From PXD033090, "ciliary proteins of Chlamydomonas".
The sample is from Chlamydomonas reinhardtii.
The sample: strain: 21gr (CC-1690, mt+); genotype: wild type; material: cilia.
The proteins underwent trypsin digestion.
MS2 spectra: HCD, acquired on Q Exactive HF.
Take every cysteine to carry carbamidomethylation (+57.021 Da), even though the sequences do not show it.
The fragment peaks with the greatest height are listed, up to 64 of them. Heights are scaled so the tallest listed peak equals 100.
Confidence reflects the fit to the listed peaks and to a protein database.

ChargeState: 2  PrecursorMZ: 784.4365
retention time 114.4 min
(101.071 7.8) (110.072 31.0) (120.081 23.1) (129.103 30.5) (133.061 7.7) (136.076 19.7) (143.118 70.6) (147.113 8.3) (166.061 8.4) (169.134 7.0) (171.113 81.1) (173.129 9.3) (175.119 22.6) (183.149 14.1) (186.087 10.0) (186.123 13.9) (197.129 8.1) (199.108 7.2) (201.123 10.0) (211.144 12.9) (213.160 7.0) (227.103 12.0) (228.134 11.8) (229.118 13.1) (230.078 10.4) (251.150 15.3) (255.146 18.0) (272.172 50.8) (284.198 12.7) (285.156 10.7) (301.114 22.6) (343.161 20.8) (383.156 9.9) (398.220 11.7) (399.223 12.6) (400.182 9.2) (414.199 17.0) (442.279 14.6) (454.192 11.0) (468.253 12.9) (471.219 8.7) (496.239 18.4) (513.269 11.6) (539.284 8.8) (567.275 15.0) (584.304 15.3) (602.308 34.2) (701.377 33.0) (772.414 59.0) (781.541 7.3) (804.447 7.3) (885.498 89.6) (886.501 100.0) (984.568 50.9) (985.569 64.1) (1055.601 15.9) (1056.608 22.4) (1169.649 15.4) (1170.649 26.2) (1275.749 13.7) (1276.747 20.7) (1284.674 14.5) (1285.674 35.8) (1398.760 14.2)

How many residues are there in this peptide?
15 residues.

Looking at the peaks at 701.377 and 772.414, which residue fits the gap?
A residue mass of 71.037, that of alanine (A), matches the observed gap of 71.037.

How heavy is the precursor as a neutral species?
From (m/z − 1.00728) × 2 we get 1566.858 Da.

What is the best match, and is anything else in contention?
AVLDNAVLAVCGLPR
ID confidence: 99%

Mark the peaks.
175.12 y_1, 272.17 y_2, 442.28 y_4, 602.31 y_5, 701.38 y_6, 772.41 y_7, 885.50 y_8, 984.57 y_9, 1055.60 y_10, 1169.65 y_11, 1284.67 y_12, 171.11 b_2, 284.20 b_3, 399.22 b_4, 513.27 b_5, 584.30 b_6, 255.15 y_2-NH3, 496.24 b_5-NH3, 567.28 b_6-NH3, 143.12 a_2, 183.15 int LP-CO, 186.09 int NA, 201.12 int LD-CO, 211.14 int LP, 213.16 int VL, 229.12 int LD, 230.08 int DN, 285.16 int NAV, 301.11 int DNA, 343.16 int LDN, 400.18 int DNAV, 414.20 int LDNA, 886.50 y_8 iso1